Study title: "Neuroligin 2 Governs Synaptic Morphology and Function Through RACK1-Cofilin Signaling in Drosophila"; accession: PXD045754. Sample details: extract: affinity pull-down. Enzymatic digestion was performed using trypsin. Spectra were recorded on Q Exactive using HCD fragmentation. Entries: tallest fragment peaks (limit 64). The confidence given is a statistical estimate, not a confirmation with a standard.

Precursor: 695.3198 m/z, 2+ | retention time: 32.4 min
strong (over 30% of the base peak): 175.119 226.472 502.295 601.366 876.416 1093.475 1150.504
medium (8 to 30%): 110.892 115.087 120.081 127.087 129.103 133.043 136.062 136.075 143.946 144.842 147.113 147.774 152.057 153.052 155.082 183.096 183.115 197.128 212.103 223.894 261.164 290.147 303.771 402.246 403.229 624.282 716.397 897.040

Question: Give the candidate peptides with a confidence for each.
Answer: {"AAPGGC[Carbamidomethyl]C[Carbamidomethyl]DVVLDR": 0.90}

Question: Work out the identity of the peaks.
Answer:
115.087 → a_2
127.087 → int. PG-CO
133.043 → imm C(cam)
155.082 → int. PG
175.119 → y_1
212.103 → int. PGG
290.147 → y_2
403.229 → y_3
502.295 → y_4
601.366 → y_5
624.282 → y_11²⁺
716.397 → y_6
876.416 → y_7
1093.475 → y_9
1150.504 → y_10

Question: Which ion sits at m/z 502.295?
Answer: Identity of m/z 502.295: y_4 - the last 4 residues (VLDR), charge 1+.

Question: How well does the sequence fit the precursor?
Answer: m/z (calc) = 695.3161; error = +5.3 ppm.